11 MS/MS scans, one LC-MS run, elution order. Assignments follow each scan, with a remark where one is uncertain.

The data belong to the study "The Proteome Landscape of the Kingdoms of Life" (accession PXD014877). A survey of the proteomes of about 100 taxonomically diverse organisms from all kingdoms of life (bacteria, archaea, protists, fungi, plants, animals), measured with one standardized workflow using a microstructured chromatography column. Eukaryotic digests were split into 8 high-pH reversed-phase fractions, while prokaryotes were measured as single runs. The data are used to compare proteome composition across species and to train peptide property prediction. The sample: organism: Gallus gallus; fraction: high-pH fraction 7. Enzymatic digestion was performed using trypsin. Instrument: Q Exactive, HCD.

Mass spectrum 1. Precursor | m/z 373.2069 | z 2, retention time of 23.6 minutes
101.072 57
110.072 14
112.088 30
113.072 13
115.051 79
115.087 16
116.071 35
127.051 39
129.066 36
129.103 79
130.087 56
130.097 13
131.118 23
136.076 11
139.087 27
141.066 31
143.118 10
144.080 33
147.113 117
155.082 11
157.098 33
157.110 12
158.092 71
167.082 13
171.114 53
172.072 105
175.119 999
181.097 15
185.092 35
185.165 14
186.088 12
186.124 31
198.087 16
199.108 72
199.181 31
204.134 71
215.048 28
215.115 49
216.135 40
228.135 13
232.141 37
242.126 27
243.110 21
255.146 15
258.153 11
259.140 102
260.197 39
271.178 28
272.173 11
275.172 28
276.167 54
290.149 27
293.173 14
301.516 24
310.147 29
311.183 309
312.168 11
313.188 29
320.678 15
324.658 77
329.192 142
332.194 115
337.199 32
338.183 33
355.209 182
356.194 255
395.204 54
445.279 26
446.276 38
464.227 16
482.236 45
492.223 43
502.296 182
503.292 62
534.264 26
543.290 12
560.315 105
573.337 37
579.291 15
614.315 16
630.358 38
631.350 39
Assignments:
115.051	b(2)
129.103	y(1)-H2O
130.087	y(1)-NH3
147.113	y(1)
172.072	b(3)
186.124	y(2)-H2O
204.134	y(2)
215.115	a(4)
243.110	b(4)
275.172	y(3)
332.194	y(4)
395.204	b(6)-H2O
445.279	y(5)
502.296	y(6)
573.337	y(7)
630.358	y(8)
Proposed peptide: GGGAGLGAGK with an M+1 precursor - 99%
Monoisotopic mass: 743.3926 Da
Share of listed intensity explained: 22%
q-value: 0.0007
Protein match: Family with sequence similarity 32 member A (FAM32A, A0A1D5PDZ1)
Residues: 16-25
Species: Gallus gallus

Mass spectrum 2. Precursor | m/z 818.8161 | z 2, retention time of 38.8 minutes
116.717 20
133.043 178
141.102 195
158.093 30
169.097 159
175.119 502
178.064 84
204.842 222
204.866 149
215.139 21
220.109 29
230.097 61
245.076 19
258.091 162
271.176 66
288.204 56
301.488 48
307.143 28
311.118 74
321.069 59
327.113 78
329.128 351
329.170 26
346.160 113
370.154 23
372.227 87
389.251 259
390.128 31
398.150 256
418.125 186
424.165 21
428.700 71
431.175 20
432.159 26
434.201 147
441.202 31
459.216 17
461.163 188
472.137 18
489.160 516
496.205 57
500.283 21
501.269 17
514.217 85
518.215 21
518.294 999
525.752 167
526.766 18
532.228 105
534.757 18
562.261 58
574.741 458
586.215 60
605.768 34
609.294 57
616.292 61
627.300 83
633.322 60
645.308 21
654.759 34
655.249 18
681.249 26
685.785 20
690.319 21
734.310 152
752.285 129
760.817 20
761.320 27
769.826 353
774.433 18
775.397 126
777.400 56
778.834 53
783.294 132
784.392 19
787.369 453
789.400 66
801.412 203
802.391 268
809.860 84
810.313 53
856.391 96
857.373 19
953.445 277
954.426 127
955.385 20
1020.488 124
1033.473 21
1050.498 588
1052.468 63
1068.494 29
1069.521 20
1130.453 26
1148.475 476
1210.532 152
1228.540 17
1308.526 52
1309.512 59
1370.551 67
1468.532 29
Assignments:
133.043	imm(C(cam))
141.102	a(2)
158.093	y(1)-NH3
169.097	b(2)
175.119	y(1)
230.097	int PC[Carbamidomethyl]-CO
258.091	int PC[Carbamidomethyl]
311.118	b(3)-H2O
321.069	int C[Carbamidomethyl]C[Carbamidomethyl]
329.128	b(3)
418.125	int PC[Carbamidomethyl]C[Carbamidomethyl]
428.700	y(8)-H3PO4++
434.201	y(4)
461.163	a(4)
489.160	b(4)
525.752	y(10)-H3PO4++
562.261	y(5)
574.741	y(10)++
586.215	b(5)
605.768	y(11)-H3PO4++
654.759	y(11)++
685.785	y(12)-H3PO4++
690.319	y(6)
734.310	y(13)-H3PO4++
752.285	b(7)-H3PO4
769.826	precursor-H3PO4++
783.294	y(13)++
787.369	y(7)
810.313	precursor-NH3++
856.391	y(8)-H3PO4
953.445	y(9)-H3PO4
1050.498	y(10)-H3PO4
1130.453	y(10)-H2O
1148.475	y(10)
1210.532	y(11)-H3PO4
1370.551	y(12)-H3PO4
1468.532	y(12)
Proposed peptide: APC[Carbamidomethyl]C[Carbamidomethyl]PPS[Phospho]PQQSGDR - 99%
Monoisotopic mass: 1635.6171 Da
Share of listed intensity explained: 58%
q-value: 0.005
Protein match: DNA ligase 1 (LIG1, A0A8V0XK84)
Residues: 250-263
Species: Gallus gallus

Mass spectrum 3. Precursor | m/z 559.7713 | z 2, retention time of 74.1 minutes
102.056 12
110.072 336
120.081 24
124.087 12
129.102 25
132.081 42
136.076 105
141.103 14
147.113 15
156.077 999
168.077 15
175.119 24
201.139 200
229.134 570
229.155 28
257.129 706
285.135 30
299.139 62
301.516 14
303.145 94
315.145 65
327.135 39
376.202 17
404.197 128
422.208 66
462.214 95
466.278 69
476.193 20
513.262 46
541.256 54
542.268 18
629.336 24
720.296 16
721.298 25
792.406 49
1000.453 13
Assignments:
136.076	imm(Y)
175.119	y(1)
299.139	a(2)
327.135	b(2)
466.278	y(4)
629.336	y(5)
792.406	y(6)
Proposed peptide: YYYYPPPR - 70%

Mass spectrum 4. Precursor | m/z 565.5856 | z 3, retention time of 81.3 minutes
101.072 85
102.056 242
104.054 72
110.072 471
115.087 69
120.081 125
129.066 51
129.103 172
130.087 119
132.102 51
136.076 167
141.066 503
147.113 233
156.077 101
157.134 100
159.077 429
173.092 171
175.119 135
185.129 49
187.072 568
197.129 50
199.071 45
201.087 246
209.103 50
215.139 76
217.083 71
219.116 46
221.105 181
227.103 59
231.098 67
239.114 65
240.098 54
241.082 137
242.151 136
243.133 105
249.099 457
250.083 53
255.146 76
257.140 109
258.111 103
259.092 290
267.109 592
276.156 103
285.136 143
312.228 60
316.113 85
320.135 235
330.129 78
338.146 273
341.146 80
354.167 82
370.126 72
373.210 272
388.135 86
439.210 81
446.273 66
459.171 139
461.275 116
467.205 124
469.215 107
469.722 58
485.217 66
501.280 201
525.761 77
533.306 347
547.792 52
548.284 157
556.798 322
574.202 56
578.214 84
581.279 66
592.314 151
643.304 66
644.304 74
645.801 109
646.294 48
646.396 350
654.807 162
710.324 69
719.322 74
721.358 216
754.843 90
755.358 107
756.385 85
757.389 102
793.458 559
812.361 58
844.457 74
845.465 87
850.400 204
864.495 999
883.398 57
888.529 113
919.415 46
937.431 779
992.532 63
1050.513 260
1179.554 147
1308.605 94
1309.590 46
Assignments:
102.056	imm(E)
104.054	imm(M)
129.103	y(1)-H2O
130.087	y(1)-NH3
147.113	y(1)
159.077	a(2)
187.072	b(2)
240.098	b(3)-H2O
258.111	b(3)
276.156	y(2)
316.113	int DAE
330.129	int AEE
370.126	int EEE-H2O
388.135	int EEE
459.171	int AEEE
461.275	y(3)
469.215	y(7)++
525.761	y(8)++
581.279	y(9)-H2O++
592.314	y(4)
645.801	y(10)-H2O++
646.294	y(10)-NH3++
654.807	y(10)++
710.324	y(11)-H2O++
719.322	y(11)++
721.358	y(5)
754.843	y(12)++
812.361	y(13)++
850.400	y(6)
919.415	y(7)-H2O
937.431	y(7)
1050.513	y(8)
1179.554	y(9)
1308.605	y(10)
Proposed peptide: ADAEEEISEEMK[Carbamidomethyl]EK - 90%
Monoisotopic mass: 1693.7353 Da
Share of listed intensity explained: 34%
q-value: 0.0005
Protein match: Nucleosome assembly protein 1 like 1 (NAP1L1, E1BZS2)
Residues: 137-150
Species: Gallus gallus

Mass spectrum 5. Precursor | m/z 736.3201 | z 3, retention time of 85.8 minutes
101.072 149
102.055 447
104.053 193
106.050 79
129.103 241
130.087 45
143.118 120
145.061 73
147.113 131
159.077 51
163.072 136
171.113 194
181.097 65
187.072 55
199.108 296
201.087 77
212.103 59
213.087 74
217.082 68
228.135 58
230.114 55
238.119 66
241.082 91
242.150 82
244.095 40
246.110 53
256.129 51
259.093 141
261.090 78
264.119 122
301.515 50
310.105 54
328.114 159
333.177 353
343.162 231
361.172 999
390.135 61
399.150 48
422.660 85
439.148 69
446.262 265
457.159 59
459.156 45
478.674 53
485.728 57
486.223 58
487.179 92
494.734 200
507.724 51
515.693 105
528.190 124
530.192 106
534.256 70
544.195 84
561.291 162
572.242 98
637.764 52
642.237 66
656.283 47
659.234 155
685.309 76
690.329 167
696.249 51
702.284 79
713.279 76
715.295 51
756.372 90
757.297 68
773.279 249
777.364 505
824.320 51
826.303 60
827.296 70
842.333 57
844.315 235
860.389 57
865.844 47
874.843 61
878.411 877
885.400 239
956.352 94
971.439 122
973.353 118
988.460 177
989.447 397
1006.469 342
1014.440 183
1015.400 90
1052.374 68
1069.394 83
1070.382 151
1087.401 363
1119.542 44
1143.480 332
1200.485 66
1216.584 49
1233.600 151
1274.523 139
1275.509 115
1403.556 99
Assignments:
101.072	imm(Q)
102.055	imm(E)
104.053	imm(M)
129.103	y(1)-H2O
130.087	y(1)-NH3
143.118	int GL-CO
147.113	y(1)
159.077	int DA-CO
171.113	int GL
187.072	int DA
201.087	int AE
212.103	int QT-H2O
213.087	int PD
217.082	int SE
228.135	int GGL
230.114	int QT
242.150	int LQ
244.095	int EN
328.114	int PDD
333.177	y(3)
399.150	int PDDA
446.262	y(4)
459.156	b(4)
494.734	y(9)-H2O++
530.192	b(5)
561.291	y(5)
642.237	int PDDAEN
659.234	b(6)
690.329	y(6)
773.279	b(7)
777.364	y(7)
826.303	b(8)-H2O
827.296	b(8)-NH3
844.315	b(8)
878.411	y(8)
973.353	b(9)
988.460	y(9)-H2O
1006.469	y(9)
1069.394	b(11)-H2O
1070.382	b(11)-NH3
1087.401	b(11)
1200.485	b(12)
1233.600	y(12)
Proposed peptide: MPDDAENAEGGLQTSEDIGEK with an M+1 precursor - 98%
Monoisotopic mass: 2204.9379 Da
Share of listed intensity explained: 53%
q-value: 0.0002
Protein match: Bromodomain PHD finger transcription factor (BPTF, A0A8V1AHH6)
Residues: 583-603
Species: Gallus gallus

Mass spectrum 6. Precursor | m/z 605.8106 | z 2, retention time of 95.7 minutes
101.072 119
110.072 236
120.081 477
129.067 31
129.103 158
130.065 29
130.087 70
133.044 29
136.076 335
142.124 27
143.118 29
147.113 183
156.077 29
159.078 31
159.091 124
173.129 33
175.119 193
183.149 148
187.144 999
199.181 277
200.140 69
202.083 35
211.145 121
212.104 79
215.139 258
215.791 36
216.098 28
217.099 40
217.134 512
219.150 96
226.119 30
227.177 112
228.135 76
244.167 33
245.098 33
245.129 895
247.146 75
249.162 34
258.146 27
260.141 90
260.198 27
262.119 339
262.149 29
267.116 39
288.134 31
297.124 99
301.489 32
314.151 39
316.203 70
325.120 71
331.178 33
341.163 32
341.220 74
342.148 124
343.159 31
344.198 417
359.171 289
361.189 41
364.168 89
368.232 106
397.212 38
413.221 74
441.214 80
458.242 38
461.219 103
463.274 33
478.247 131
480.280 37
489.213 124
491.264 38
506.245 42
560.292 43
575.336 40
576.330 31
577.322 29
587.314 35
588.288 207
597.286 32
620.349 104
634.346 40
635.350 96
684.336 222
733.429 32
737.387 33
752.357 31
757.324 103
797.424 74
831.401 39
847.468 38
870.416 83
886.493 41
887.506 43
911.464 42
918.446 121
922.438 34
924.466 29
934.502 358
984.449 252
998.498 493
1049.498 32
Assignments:
129.103	y(1)-H2O
130.087	y(1)-NH3
133.044	imm(C(cam))
136.076	imm(Y)
147.113	y(1)
199.181	a(2)
227.177	b(2)
341.220	b(3)
397.212	y(3)
597.286	y(5)
757.324	y(6)
870.416	y(7)
984.449	y(8)
Proposed peptide: ILNLC[Carbamidomethyl]AEYSK - 75%

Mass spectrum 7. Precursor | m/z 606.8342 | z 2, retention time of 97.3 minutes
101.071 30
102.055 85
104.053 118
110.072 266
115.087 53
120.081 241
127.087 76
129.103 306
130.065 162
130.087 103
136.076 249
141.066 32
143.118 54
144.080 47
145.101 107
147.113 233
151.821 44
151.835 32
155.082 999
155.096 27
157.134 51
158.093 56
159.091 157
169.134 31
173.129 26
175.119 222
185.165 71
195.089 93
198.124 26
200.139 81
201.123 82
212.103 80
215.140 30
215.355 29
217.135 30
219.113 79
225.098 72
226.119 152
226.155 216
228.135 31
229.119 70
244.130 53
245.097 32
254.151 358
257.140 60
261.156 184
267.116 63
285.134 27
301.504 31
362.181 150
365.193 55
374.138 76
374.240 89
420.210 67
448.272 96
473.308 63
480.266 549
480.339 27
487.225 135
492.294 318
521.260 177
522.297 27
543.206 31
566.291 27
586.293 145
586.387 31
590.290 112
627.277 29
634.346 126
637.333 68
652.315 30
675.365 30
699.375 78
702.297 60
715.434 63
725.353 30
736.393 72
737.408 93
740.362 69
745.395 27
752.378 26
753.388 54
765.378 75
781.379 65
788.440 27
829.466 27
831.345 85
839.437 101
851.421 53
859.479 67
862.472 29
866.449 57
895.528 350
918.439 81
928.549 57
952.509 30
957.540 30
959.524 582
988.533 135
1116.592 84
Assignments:
102.055	imm(E)
104.053	imm(M)
127.087	a(2)
129.103	y(1)-H2O
130.087	y(1)-NH3
147.113	y(1)
155.082	b(2)
226.155	a(3)
244.130	y(2)-NH3
254.151	b(3)
261.156	y(2)
374.138	int PM[Oxidation]E
374.240	y(3)
473.308	y(4)
480.266	y(8)++
487.225	int PM[Oxidation]EI
586.293	int PM[Oxidation]EIV
586.387	y(5)
627.277	b(6)
699.375	int PM[Oxidation]EIVL
715.434	y(6)
740.362	b(7)
839.437	b(8)
862.472	y(7)
895.528	y(8)-CH4SO
959.524	y(8)
Proposed peptide: PGVPM[Oxidation]EIVLNK - 99%
Monoisotopic mass: 1211.6584 Da
Share of listed intensity explained: 48%
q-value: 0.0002

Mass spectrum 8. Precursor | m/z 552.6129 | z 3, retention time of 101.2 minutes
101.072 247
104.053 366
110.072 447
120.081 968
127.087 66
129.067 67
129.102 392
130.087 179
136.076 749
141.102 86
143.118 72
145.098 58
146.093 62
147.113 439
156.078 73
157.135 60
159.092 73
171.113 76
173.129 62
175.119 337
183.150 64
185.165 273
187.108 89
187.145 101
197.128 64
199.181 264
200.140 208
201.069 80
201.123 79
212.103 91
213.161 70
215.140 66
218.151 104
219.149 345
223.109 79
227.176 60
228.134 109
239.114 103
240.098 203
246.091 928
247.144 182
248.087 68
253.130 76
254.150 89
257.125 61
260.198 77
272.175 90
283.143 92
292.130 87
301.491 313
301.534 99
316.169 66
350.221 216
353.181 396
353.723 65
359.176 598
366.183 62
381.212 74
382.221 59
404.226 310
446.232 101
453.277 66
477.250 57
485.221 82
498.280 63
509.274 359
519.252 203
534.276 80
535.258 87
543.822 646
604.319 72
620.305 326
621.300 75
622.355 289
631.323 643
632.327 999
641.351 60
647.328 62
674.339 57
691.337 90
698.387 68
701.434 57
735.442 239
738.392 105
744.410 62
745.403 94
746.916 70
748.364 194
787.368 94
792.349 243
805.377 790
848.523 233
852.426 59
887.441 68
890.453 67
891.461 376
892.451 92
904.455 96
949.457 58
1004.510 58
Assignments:
101.072	imm(Q)
120.081	imm(F)
175.119	y(1)
219.149	a(2)
247.144	b(2)
292.130	int GSF
404.226	y(3)
519.252	y(4)
604.319	b(6)
620.305	y(5)
691.337	y(6)
748.364	y(7)
787.368	y(8)-H2O
805.377	y(8)
890.453	b(9)-NH3
891.461	b(9)-NH3 iso1
904.455	y(9)
Proposed peptide: VFVNGSFVGGATDTQR with an M+1 precursor - 98%
Monoisotopic mass: 1653.8111 Da
Share of listed intensity explained: 25%
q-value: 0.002
Protein match: Glutaredoxin-2, mitochondrial (GLRX2, A0A8V0YF58)
Residues: 104-119
Species: Gallus gallus

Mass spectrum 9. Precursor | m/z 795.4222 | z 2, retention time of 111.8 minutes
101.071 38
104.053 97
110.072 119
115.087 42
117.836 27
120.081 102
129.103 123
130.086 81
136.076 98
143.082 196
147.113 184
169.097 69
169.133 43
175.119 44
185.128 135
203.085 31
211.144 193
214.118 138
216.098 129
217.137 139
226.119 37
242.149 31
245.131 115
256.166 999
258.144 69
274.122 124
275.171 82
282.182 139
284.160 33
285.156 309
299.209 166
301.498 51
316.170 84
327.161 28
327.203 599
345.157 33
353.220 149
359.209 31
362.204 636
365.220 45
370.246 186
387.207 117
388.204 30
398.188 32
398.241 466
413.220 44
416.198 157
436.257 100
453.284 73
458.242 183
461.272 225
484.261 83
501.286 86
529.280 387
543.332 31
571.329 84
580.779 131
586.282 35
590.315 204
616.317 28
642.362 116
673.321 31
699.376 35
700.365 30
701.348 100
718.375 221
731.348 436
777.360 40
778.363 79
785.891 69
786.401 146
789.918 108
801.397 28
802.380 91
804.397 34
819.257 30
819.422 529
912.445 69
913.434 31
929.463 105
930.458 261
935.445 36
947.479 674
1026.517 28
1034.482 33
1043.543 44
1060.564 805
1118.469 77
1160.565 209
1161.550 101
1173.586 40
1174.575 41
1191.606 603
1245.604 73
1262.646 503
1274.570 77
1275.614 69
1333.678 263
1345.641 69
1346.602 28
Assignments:
101.071	imm(Q)
104.053	imm(M)
115.087	a(2)
129.103	y(1)-H2O
130.086	y(1)-NH3
143.082	b(2)
147.113	y(1)
185.128	int AL
203.085	int AM
216.098	int SQ
217.137	int ML-CO
242.149	int LQ
245.131	int ML
256.166	b(3)
258.144	y(2)-NH3
274.122	int AAM
275.171	y(2)
299.209	a(4)
316.170	int AML
327.203	b(4)
362.204	y(3)
370.246	a(5)
387.207	int LAAM
398.241	b(5)
461.272	y(4)
501.286	a(6)
529.280	b(6)
590.315	y(5)
642.362	b(7)
700.365	y(6)-H2O
701.348	y(6)-NH3
718.375	y(6)
819.422	y(7)
929.463	y(8)-H2O
930.458	y(8)-NH3
947.479	y(8)
1043.543	y(9)-NH3
1060.564	y(9)
1173.586	y(10)-H2O
1174.575	y(10)-NH3
1191.606	y(10)
1262.646	y(11)
1333.678	y(12)
Proposed peptide: AALAAMLQTQEVSQK with an M+1 precursor - 99%
Monoisotopic mass: 1587.8290 Da
Share of listed intensity explained: 68%
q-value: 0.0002
Protein match: SEC23-interacting protein (SEC23IP, A0A8V0XG70)
Residues: 830-844
Species: Gallus gallus

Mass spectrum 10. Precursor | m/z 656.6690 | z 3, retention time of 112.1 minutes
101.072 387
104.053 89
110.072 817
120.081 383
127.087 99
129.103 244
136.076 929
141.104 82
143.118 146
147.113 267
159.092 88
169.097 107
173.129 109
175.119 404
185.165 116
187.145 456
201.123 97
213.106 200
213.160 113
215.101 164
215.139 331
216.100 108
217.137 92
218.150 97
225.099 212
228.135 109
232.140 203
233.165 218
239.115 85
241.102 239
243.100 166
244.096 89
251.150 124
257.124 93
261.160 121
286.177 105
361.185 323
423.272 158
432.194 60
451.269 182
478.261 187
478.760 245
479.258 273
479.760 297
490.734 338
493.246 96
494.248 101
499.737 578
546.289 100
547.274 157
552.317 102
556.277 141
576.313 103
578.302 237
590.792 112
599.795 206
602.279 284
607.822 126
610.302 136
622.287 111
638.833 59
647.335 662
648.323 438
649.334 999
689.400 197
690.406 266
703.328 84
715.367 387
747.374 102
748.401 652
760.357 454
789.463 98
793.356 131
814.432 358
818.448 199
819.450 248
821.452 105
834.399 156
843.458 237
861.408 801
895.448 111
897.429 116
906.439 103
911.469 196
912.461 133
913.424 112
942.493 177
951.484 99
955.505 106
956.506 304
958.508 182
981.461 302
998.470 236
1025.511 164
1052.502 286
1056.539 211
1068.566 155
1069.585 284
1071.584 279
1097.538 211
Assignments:
101.072	imm(Q)
129.103	y(1)-H2O
136.076	imm(Y)
147.113	y(1)
201.123	y(2)-NH3
218.150	y(2)
432.194	int ASC[Carbamidomethyl]I
578.302	y(5)
602.279	b(5)
610.302	b(10)++
649.334	y(6)
715.367	b(6)
748.401	y(7)
814.432	b(7)
911.469	y(8)
942.493	b(8)
1025.511	y(9)
1056.539	b(9)
Proposed peptide: KEENTLVQNYVASC[Carbamidomethyl]IAK with an M+1 precursor - 99%
Monoisotopic mass: 1965.9830 Da
Share of listed intensity explained: 26%
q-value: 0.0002
Protein match: B-TFIID TATA-box binding protein associated factor 1 (BTAF1, A0A1D5P1T4)
Residues: 880-896
Species: Gallus gallus

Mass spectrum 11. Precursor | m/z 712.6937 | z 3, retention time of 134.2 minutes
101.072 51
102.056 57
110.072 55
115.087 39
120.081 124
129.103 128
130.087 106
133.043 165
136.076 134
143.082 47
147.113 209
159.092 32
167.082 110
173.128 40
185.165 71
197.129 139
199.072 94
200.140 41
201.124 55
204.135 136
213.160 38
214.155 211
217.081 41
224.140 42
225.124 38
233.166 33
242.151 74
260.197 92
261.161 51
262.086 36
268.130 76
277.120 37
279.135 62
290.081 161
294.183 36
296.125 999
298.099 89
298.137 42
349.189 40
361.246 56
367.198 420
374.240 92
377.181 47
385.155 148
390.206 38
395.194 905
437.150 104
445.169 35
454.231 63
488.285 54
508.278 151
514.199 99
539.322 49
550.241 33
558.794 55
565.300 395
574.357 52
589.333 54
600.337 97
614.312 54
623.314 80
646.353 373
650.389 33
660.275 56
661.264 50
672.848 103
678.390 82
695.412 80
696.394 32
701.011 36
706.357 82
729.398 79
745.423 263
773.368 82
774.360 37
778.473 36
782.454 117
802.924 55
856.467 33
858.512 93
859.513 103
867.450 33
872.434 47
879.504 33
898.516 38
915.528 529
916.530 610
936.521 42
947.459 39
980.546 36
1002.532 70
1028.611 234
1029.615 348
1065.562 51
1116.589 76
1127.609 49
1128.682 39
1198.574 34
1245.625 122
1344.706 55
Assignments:
101.072	a(1)
102.056	imm(E)
110.072	imm(H)
120.081	imm(F)
129.103	y(1)-H2O
130.087	y(1)-NH3
133.043	imm(C(cam))
136.076	imm(Y)
147.113	y(1)
214.155	a(2)
224.140	b(2)-H2O
225.124	b(2)-NH3
242.151	b(2)
260.197	y(2)
361.246	y(3)
385.155	b(3)-NH3
390.206	int EFL
437.150	int C[Carbamidomethyl]EF
514.199	b(4)-NH3
558.794	y(10)++
574.357	y(5)
614.312	y(11)-H2O++
623.314	y(11)++
660.275	b(5)-H2O
661.264	b(5)-NH3
672.848	y(12)++
706.357	precursor-H2O+++
729.398	y(13)++
773.368	b(6)-H2O
774.360	b(6)-NH3
782.454	y(7)
802.924	y(14)++
867.450	y(15)++
872.434	b(7)-H2O
947.459	y(16)++
1002.532	y(9)
1116.589	y(10)
1245.625	y(11)
1344.706	y(12)
Proposed peptide: QLC[Carbamidomethyl]EFLVENGYAHNVTIK with an M+1 precursor - 99%
Monoisotopic mass: 2134.0517 Da
Share of listed intensity explained: 29%
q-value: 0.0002
Protein match: Kinetochore protein NDC80 homolog (NDC80, Q76I89)
Residues: 101-118
Species: Gallus gallus